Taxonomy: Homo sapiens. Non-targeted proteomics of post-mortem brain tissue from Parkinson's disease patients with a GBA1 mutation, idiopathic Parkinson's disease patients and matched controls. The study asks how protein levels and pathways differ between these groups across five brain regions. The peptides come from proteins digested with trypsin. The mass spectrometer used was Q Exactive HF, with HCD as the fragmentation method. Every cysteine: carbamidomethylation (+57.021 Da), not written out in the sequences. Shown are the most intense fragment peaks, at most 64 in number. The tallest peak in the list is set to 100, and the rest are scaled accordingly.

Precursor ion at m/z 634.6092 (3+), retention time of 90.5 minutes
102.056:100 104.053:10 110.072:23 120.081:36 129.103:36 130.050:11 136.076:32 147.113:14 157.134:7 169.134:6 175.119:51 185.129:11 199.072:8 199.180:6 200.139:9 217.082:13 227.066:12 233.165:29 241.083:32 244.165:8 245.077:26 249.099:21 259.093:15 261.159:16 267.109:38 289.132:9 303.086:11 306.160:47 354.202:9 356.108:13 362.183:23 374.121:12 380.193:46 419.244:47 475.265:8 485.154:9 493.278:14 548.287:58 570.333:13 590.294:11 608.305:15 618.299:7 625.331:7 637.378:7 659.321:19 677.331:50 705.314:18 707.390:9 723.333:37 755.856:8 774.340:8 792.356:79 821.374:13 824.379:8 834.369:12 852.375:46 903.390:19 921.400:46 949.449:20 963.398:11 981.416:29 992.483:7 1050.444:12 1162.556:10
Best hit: EHLLDDEEEDEEIMR [0.99]
Elemental formula: C77H120N20O34S; Monoisotopic mass: 1900.7997 Da; Share of listed intensity explained: 72%; Organism: Homo sapiens; Precursor neutral mass: 1900.806 Da; Order not shown by the fragments: E1-H2
Fragment matches: 102.056 = a1, 104.053 = imm. M, 110.072 = imm. H, 175.119 = y1, 217.082 = int(DE-CO), 227.066 = int(DE-H2O), 241.083 = int(EE-H2O), 245.077 = int(DE), 249.099 = b2-H2O, 259.093 = int(EE), 267.109 = b2, 289.132 = y2-NH3, 306.160 = y2, 356.108 = int(DEE-H2O), 362.183 = b3-H2O, 374.121 = int(DEE), 380.193 = b3, 419.244 = y3, 475.265 = b4-H2O, 493.278 = b4, 548.287 = y4, 590.294 = b5-H2O, 608.305 = b5, 659.321 = y5-H2O, 677.331 = y5, 723.333 = b6, 774.340 = y6-H2O, 792.356 = y6, 824.379 = a7, 834.369 = b7-H2O, 852.375 = b7, 903.390 = y7-H2O, 921.400 = y7, 981.416 = b8, 1050.444 = y8